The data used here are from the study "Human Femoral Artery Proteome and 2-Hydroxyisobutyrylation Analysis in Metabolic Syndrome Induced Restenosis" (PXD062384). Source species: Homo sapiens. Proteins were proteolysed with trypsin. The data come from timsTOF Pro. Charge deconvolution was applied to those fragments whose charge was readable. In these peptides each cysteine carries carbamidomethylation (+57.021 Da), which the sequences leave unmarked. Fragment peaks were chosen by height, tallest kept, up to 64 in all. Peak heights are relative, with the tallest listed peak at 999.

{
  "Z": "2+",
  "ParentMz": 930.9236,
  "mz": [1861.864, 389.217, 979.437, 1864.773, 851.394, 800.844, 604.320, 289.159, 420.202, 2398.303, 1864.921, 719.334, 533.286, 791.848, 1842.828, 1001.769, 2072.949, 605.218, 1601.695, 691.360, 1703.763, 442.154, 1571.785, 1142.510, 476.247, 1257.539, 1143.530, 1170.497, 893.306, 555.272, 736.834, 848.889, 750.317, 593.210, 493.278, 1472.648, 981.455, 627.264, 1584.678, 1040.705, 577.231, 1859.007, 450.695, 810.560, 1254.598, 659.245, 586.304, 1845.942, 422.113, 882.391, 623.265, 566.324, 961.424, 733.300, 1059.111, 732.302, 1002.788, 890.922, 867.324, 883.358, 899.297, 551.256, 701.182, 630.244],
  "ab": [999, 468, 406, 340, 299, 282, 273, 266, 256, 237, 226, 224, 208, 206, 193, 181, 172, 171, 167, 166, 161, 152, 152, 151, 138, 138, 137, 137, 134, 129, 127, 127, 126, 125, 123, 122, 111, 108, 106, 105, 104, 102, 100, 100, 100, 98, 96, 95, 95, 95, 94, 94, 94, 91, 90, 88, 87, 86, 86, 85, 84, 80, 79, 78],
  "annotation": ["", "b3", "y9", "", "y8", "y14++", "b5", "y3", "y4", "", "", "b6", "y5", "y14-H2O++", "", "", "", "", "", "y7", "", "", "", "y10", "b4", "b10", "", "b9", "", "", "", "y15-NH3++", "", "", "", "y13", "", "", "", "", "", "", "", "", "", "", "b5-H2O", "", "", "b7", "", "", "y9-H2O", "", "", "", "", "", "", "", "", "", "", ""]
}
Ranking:
  FIQSQDYQCSALMGGR (0.99)
Modifications: only the fixed ones
Molecular formula: C78H121N23O26S2
Explained intensity: 39%
Cleavages seen: 12 of 15
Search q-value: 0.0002
Source protein: Macrophage colony-stimulating factor 1 receptor (CSF1R, P07333)
Location: 169-184
Taxon: Homo sapiens
Residues whose order the peaks leave open: F1-I2, G14-R16